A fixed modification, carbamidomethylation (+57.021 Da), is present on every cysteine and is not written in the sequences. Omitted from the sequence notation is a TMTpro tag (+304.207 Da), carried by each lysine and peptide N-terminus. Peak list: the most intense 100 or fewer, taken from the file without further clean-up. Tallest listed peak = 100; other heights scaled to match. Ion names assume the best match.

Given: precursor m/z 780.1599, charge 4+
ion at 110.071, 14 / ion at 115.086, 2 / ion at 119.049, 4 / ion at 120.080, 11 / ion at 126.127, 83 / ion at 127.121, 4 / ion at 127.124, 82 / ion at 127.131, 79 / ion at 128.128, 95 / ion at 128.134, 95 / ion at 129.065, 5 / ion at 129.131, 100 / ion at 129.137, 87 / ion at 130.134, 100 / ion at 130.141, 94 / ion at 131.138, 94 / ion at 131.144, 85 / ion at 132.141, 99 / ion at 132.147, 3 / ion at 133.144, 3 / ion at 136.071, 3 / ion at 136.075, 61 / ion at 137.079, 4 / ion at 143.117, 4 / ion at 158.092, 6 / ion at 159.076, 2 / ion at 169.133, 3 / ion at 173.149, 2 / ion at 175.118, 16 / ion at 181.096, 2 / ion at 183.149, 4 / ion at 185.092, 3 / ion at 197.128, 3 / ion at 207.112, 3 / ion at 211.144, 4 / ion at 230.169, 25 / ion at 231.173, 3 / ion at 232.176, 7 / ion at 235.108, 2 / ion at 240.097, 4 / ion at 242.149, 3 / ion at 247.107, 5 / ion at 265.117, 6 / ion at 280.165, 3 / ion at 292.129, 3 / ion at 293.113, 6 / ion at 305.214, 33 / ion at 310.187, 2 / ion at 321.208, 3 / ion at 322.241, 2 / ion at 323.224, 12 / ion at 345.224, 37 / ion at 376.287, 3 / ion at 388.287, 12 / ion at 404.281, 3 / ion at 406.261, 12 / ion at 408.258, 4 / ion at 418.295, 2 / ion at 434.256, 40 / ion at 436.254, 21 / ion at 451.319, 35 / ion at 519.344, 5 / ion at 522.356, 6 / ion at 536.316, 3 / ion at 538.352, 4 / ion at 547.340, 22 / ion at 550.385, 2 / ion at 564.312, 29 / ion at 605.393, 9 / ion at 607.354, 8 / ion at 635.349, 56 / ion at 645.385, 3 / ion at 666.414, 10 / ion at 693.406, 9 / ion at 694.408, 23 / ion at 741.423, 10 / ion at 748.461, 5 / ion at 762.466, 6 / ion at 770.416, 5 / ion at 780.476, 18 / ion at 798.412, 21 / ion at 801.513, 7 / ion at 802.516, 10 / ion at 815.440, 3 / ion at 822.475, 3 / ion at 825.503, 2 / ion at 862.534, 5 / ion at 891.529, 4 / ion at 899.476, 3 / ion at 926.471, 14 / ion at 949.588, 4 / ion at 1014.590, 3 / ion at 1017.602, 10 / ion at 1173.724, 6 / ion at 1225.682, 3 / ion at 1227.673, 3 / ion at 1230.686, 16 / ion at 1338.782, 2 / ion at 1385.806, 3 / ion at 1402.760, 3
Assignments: reporter ion (126.13), reporter ion (127.12), reporter ion (127.12), reporter ion (127.13), reporter ion (128.13), reporter ion (128.13), reporter ion (129.13), reporter ion (129.14), reporter ion (130.13), reporter ion (130.14), reporter ion (131.14), reporter ion (131.14), reporter ion (132.14), reporter ion (132.15), reporter ion (133.14), immonium Y (136.08), immonium Y+i (137.08), y1-NH3 (158.09), y1 (175.12), intact tag (305.21), y3 (345.22), a1 (408.26), b1 (436.25), a2 (536.32), b2 (564.31), a3 (607.35), b3 (635.35), internal-PDK (645.39), y10(2+) (693.41), y7 (741.42), a4 (770.42), b4 (798.41), b5 (926.47), y8 (1173.72), y10 (1385.81)
Putative peptide: MQAYQYEQISADPDKPLADGIR (0.90)
Mods: only the fixed ones; Bond coverage: 10 of 21; Species: Mus musculus; Residues the ladder does not order: Y6-D12, P13-D14, P16-D19, G20-I21

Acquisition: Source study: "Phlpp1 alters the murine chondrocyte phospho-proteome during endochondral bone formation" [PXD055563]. This one is from Mus musculus. Sample details: material: chondrocytes; extract: total protein (unenriched); fraction: 12. The peptides come from proteins digested with trypsin. The data come from Orbitrap Fusion Lumos.